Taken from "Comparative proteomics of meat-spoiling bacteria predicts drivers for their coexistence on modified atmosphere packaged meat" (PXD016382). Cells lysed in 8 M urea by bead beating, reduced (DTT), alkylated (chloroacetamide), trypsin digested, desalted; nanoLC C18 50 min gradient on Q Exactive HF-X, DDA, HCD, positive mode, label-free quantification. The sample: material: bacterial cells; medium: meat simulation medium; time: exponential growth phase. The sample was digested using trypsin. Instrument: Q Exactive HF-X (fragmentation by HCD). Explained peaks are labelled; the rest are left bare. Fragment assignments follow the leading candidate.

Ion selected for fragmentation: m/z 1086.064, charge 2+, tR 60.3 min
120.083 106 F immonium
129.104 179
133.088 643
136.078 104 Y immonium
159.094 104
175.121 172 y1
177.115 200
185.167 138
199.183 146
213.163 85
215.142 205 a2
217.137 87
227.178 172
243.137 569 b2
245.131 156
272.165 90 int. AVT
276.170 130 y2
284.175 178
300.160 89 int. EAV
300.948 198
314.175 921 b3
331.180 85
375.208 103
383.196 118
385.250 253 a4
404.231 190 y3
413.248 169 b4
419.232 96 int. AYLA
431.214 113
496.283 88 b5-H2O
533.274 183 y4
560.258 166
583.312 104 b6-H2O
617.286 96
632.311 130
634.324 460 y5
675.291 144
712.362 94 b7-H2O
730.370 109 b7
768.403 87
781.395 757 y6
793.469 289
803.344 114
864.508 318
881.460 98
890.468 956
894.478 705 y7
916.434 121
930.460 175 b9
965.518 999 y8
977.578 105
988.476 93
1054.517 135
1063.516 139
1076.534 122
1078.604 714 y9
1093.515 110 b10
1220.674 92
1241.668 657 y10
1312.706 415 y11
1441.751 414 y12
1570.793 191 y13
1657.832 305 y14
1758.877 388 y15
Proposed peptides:
#1 IEAVTSEEAYLALFTEQTR - 99%
Molecular formula: C96H151N23O34
Calculated mass: 2170.0794 Da
Intensity explained: 63%
Backbone bonds with an ion: 17 of 18
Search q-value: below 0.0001
Organism: Carnobacterium divergens
Observed mass: 2170.113 Da
Order taken from the database: I1-E2